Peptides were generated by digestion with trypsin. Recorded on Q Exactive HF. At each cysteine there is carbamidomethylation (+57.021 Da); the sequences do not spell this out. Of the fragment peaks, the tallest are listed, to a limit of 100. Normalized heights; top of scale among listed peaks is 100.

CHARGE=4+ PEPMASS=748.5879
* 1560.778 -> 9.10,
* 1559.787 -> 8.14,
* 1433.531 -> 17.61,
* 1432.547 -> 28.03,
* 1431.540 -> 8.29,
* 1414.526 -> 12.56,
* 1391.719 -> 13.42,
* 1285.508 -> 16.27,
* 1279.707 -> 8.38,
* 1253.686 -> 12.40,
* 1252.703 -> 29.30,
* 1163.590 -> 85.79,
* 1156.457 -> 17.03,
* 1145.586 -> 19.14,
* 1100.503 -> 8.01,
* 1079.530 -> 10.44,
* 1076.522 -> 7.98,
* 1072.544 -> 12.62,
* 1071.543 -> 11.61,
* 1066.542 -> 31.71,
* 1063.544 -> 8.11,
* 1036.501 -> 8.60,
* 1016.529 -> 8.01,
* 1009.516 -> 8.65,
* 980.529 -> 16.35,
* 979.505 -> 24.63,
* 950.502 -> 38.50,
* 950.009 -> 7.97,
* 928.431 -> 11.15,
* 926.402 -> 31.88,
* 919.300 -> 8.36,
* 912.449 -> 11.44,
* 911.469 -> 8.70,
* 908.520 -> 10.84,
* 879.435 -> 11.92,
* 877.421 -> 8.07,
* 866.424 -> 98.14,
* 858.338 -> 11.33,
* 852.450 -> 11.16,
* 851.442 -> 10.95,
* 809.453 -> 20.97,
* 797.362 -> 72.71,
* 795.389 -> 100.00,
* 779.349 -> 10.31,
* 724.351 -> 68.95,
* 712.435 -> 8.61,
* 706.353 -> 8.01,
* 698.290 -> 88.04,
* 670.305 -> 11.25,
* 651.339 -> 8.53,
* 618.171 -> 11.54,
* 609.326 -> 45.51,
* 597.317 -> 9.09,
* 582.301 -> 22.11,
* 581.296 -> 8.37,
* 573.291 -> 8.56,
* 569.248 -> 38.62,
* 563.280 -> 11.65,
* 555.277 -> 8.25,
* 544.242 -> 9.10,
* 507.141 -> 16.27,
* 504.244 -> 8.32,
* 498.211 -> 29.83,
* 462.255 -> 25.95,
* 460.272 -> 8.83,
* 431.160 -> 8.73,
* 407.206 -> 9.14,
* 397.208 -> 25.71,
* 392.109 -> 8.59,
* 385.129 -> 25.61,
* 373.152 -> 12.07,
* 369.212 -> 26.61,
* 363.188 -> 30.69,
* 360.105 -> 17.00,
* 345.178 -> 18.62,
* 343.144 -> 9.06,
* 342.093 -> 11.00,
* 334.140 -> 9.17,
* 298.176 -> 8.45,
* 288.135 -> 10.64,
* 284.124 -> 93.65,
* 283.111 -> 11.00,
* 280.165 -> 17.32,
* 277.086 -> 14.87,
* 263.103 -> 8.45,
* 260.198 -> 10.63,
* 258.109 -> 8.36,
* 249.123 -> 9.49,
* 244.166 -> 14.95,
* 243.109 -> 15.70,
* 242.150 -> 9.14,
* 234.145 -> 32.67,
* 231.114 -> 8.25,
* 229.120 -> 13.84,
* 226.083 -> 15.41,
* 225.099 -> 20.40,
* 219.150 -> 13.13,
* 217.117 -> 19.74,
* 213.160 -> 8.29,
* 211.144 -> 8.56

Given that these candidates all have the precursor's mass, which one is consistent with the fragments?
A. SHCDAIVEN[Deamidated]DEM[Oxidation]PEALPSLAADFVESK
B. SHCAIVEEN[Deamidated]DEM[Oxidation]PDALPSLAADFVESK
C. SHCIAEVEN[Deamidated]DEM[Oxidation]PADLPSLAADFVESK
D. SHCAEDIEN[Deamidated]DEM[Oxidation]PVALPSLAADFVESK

SHCIAEVEN[Deamidated]DEM[Oxidation]PADLPSLAADFVESK, option C.

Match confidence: probable
Ions assigned: 234.15 is y(2), 363.19 is y(3), 462.26 is y(4), 609.33 is y(5), 724.35 is y(6), 795.39 is y(7), 866.42 is y(8), 979.51 is y(9), 1066.54 is y(10), 1163.59 is y(11), 582.30 is y(11)^2+, 1391.72 is y(13), 1559.79 is y(15), 225.10 is b(2), 385.13 is b(3), 498.21 is b(4), 569.25 is b(5), 698.29 is b(6), 797.36 is b(7), 926.40 is b(8), 1156.46 is b(10), 1285.51 is b(11), 1432.55 is b(12), 858.34 is b(15)^2+, 217.12 is y(2)-NH3, 345.18 is y(3)-H2O, 1145.59 is y(11)-H2O, 573.29 is y(11)-H2O^2+, 779.35 is b(7)-H2O, 1414.53 is b(12)-H2O, 211.14 is int(LP), 229.12 is int(EV), 258.11 is int(AAD), 263.10 is int(DF), 277.09 is int(EM[Oxidation]), 280.17 is int(LPS-H2O), 284.12 is int(PAD), 298.18 is int(LPS), 334.14 is int(ADF), 342.09 is int(EN[Deamidated]D-H2O), 360.11 is int(EN[Deamidated]D), 369.21 is int(PSLA), 397.21 is int(PADL), 431.16 is int(M[Oxidation]PAD), 507.14 is int(N[Deamidated]DEM[Oxidation]), 555.28 is int(PSLAAD), 581.30 is int(PADLPS), 1560.78 is y(15) 13C